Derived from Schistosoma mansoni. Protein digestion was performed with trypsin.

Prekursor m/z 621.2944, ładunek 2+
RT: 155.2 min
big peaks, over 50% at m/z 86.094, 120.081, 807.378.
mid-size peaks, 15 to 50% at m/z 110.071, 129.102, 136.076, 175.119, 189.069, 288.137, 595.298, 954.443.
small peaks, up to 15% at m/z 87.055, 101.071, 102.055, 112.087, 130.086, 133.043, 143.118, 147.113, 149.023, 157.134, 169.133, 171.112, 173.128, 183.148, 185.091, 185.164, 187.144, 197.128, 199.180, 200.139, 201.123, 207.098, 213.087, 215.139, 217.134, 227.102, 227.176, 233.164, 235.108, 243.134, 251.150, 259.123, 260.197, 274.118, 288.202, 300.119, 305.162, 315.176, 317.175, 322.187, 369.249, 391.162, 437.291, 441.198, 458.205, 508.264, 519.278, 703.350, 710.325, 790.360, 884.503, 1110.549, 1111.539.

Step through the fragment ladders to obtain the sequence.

The neutral mass is 1240.574 Da for the 2+ precursor at m/z 621.2944.

y ladder, read from the C-terminal end, beginning with water plus a proton (19.018):
y1 175.119: +156.101 = R
y2 322.187: +147.068 = F
y3 508.264: +186.077 = W
y4 595.298: +87.034 = S
y5 710.325: +115.027 = D
y6 807.378: +97.053 = P
y7 954.443: +147.065 = F
Interval from the last y ion to the full peptide (MH+): 287.14 = tentatively M + R, or T + W, order unknown

From the N-terminus, the b series, with one proton (1.007) as its origin:
b2 189.069: +188.062 = tentatively G + M, or S + T, order unknown
b3 288.137: +99.068 = V

What the steps support is {188.062}VFPDSWFR; they leave the rest open.

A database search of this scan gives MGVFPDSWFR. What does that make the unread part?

MG accounts for the 188.062 gap (calc. 188.062).
The whole peptide comes to 1240.570 Da, against 1240.574 measured.

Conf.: 99%
Fragment ions: 112.09 (imm(R-NH3)) | 120.08 (imm(F)) | 175.12 (y1) | 185.09 (internal PD-CO) | 189.07 (b2) | 213.09 (internal PD) | 274.12 (internal SW) | 288.14 (b3) | 300.12 (internal PDS) | 305.16 (y2-NH3) | 322.19 (y2) | 508.26 (y3) | 595.30 (y4) | 710.33 (y5) | 807.38 (y6) | 954.44 (y7)